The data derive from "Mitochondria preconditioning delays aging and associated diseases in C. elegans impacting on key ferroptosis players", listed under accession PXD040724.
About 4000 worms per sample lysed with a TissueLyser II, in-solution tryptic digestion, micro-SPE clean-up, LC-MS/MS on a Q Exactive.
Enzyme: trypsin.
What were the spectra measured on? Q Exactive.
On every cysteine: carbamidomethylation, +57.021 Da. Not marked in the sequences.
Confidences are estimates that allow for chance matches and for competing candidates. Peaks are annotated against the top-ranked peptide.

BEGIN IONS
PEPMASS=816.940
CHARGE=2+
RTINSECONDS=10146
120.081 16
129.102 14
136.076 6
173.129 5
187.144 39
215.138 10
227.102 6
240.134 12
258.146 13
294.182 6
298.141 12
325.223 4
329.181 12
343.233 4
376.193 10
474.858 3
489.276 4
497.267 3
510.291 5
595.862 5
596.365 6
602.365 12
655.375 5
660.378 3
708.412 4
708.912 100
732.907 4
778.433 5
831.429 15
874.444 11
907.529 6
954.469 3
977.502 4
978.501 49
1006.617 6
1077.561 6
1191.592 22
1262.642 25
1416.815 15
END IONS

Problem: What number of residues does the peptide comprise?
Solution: It contains 16 residues.

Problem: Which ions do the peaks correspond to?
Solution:
F immonium	120.08
b3-H2O	240.13
b3	258.15
int. GSIA	329.18
y4	376.19
y5	489.28
y6	602.37
b7	655.38
y8	831.43
y9	978.50
y10	1077.56
y11	1191.59
y12	1262.64

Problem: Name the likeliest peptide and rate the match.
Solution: IGSIANVFNDLLSGGR
Reliability: 0.99
Competing matches: none found

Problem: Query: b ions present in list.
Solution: b3 and b7.

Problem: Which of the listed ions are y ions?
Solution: y4, y5, y6, y8, y9, y10, y11 and y12.